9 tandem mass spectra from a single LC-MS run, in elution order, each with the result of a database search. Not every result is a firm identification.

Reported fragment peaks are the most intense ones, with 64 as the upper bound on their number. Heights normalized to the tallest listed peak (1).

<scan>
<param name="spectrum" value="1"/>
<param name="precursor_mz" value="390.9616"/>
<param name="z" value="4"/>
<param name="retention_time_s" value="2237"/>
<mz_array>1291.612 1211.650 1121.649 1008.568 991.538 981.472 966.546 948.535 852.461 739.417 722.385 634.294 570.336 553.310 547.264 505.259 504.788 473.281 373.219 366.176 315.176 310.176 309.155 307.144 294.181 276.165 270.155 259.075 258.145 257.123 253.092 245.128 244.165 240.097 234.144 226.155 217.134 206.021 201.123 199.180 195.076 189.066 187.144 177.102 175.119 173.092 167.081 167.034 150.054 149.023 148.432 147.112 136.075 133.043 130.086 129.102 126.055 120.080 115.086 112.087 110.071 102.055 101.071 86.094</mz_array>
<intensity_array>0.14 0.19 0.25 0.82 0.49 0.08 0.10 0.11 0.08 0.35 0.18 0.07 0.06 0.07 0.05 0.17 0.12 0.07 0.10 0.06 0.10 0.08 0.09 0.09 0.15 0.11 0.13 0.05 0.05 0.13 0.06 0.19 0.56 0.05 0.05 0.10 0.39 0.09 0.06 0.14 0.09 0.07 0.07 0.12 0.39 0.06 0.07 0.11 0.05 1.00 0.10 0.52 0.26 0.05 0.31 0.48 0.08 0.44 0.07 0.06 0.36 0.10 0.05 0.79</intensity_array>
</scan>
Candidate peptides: unassigned

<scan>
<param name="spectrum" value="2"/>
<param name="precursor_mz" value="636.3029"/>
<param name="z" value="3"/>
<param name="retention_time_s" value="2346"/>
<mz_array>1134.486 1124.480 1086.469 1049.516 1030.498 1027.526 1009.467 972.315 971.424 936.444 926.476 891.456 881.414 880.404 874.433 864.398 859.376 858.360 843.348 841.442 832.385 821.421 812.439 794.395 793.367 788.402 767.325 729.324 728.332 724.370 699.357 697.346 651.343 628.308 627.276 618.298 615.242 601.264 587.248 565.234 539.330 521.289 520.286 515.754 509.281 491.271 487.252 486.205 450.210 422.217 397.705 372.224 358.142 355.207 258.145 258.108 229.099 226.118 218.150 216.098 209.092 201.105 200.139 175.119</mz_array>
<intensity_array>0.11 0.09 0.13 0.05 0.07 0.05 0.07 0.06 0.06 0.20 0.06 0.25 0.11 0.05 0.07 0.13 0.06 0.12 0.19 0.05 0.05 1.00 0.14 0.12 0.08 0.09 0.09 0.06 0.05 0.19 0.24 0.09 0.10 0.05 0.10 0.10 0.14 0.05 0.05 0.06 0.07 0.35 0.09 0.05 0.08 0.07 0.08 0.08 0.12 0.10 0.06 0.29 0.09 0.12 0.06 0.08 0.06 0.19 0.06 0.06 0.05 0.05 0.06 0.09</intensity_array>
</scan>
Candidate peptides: no reliable match

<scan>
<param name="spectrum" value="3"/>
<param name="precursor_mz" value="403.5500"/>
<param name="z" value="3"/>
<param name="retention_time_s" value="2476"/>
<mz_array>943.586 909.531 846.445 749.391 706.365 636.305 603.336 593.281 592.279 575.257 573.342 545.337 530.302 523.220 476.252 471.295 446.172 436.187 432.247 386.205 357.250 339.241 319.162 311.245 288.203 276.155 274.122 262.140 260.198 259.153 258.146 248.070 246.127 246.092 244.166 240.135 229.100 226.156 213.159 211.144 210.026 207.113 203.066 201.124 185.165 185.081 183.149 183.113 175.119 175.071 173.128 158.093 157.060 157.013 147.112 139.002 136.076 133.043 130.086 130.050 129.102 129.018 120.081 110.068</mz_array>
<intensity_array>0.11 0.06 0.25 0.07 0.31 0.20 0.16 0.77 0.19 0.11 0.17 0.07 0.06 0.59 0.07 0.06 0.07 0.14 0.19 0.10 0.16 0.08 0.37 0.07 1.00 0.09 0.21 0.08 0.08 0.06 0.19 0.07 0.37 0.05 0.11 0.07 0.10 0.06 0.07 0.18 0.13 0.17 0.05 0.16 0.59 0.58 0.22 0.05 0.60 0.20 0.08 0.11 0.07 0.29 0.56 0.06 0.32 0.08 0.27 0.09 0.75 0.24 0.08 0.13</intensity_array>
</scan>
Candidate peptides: no reliable match

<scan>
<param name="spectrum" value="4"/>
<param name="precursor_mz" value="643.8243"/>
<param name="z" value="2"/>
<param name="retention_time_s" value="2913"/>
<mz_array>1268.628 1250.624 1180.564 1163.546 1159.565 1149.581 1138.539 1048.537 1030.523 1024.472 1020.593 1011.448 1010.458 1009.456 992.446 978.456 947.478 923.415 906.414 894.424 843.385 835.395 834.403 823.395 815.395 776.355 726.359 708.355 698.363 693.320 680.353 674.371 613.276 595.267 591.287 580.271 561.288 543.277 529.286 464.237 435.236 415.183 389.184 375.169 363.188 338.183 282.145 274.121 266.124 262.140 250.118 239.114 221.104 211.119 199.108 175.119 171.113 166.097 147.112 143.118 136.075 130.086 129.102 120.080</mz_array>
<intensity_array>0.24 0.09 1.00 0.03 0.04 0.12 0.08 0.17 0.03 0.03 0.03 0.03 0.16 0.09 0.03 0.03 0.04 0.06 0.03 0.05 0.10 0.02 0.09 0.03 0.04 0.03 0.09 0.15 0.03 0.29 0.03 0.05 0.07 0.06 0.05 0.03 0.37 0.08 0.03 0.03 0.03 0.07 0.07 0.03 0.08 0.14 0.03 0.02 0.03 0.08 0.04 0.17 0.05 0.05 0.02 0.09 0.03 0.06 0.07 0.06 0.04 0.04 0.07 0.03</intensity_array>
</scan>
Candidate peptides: unknown

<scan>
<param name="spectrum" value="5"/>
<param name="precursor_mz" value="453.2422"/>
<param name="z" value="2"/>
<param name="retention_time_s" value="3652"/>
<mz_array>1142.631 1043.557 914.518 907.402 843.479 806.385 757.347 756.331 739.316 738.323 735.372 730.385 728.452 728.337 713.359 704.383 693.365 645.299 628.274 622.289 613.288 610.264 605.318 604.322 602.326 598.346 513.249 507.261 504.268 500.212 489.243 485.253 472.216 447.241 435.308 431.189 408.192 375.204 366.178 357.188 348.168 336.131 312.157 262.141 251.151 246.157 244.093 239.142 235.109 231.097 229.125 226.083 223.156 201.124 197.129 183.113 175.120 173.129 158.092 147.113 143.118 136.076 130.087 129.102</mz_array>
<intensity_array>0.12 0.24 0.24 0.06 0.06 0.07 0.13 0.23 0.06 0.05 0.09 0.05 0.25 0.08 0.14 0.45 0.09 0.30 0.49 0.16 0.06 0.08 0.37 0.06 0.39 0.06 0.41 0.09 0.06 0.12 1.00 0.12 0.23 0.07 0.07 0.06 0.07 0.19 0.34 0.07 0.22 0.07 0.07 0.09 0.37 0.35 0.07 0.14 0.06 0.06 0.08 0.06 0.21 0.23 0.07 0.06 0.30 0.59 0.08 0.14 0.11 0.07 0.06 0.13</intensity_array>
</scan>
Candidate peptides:
* GLLDVTC(cam)K (0.90)
Molecular formula: C38H68N10O13S | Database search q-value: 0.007 | Residues whose order the peaks leave open: G1-L2, T6-C7
Fragment ions: 147.11 -> y1 | 408.19 -> y3 | 507.26 -> y4 | 622.29 -> y5 | 735.37 -> y6 | 129.10 -> y1-H2O | 130.09 -> y1-NH3 | 143.12 -> a2
Apparently also in the isolation window: HLDFDQLNEAR, 3+, precursor 453.22. Ions: 175.12 -> y1 | 246.16 -> y2 | 251.15 -> b2 | 366.18 -> b3 | 489.24 -> y4 | 513.25 -> b4 | 602.33 -> y5 | 628.27 -> b5 | 730.39 -> y6 | 756.33 -> b6

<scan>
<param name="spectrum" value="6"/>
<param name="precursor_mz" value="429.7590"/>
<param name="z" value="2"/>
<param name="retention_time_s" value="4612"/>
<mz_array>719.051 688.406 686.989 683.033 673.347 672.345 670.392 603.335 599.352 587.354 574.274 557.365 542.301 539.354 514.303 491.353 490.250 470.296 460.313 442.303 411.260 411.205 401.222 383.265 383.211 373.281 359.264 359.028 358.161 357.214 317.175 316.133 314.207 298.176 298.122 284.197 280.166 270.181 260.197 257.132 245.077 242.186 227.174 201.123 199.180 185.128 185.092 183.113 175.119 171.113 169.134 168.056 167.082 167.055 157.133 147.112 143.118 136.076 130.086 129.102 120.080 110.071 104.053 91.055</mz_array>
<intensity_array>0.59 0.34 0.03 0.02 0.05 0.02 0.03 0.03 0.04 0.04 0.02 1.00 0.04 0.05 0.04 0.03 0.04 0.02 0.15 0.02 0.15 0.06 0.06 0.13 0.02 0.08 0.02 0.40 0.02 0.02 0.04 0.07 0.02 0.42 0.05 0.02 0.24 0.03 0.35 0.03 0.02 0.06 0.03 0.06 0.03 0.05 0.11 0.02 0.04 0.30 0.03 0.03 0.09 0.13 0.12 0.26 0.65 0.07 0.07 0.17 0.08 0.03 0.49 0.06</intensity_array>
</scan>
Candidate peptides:
* GLMPSLLK (0.98)
Molecular formula: C39H71N9O10S | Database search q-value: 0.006 | Residues whose order the peaks leave open: G1-L2
Fragment ions: 147.11 -> y1 | 260.20 -> y2 | 373.28 -> y3 | 460.31 -> y4 | 557.37 -> y5 | 688.41 -> y6 | 171.11 -> b2 | 129.10 -> y1-H2O | 130.09 -> y1-NH3 | 242.19 -> y2-H2O | 442.30 -> y4-H2O | 539.35 -> y5-H2O | 270.18 -> y5-H2O²⁺ | 670.39 -> y6-H2O | 143.12 -> a2 | 167.08 -> int(PS-H2O) | 183.11 -> int(SL-H2O) | 185.09 -> int(PS) | 199.18 -> int(LL-CO) | 201.12 -> int(SL) | 227.17 -> int(LL) | 280.17 -> int(PSL-H2O) | 298.12 -> int(MPS-H2O) | 298.18 -> int(PSL) | 314.21 -> int(SLL) | 316.13 -> int(MPS) | 411.26 -> int(PSLL) | 104.05 -> Imm-M

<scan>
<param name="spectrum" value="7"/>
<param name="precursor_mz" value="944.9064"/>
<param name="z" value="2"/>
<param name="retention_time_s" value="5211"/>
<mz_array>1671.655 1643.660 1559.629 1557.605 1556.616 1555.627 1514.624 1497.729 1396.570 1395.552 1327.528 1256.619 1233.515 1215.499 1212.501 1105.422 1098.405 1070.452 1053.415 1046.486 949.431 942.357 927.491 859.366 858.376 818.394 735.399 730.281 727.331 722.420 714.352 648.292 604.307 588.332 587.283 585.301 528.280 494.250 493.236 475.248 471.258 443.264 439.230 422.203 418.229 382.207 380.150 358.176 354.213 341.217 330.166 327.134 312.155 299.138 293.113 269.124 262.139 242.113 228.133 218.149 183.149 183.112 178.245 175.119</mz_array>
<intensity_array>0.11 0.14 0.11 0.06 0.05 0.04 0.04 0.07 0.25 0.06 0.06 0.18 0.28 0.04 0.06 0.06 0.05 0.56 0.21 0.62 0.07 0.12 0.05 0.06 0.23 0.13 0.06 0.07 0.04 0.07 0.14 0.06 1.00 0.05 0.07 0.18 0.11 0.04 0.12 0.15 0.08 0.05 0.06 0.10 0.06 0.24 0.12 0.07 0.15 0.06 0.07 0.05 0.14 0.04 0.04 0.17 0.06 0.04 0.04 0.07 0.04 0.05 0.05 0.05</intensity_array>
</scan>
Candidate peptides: none found

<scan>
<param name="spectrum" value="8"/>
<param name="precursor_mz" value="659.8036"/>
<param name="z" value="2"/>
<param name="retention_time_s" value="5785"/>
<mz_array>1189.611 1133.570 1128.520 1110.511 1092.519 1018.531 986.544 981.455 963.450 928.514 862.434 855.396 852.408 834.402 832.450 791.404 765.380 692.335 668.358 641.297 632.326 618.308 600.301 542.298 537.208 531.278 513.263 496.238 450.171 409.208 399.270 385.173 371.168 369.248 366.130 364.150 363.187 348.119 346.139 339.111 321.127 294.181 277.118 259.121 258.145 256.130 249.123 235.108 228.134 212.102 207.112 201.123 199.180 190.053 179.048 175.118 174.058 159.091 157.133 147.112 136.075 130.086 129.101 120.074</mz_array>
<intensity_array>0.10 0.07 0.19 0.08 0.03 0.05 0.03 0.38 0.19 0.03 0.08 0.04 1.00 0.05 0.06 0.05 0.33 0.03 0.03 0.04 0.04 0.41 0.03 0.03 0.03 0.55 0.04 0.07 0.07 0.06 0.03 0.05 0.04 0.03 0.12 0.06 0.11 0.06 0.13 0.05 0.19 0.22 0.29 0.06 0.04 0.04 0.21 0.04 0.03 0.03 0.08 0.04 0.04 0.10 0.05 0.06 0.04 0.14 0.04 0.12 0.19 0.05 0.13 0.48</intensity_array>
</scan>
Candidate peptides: no peptide assigned

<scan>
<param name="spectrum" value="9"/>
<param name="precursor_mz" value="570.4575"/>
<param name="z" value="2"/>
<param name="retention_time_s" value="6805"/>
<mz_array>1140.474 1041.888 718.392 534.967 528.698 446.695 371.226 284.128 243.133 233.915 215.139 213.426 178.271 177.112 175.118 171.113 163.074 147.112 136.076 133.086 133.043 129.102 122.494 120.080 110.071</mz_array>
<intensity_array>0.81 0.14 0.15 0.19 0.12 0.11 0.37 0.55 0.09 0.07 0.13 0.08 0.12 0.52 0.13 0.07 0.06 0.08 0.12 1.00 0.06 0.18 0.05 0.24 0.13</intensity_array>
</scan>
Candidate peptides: unidentified

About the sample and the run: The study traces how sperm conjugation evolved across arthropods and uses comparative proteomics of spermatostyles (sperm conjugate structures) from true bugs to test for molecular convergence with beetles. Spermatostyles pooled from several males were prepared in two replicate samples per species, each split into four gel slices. Sample details: organism: Cuerna striata; material: spermatostyles (pooled from several males); extract: SDS-PAGE gel slice, in-gel tryptic digest; fraction: gel slice 4. Proteins were subjected to digestion with trypsin. What were the spectra measured on? Orbitrap Fusion Lumos.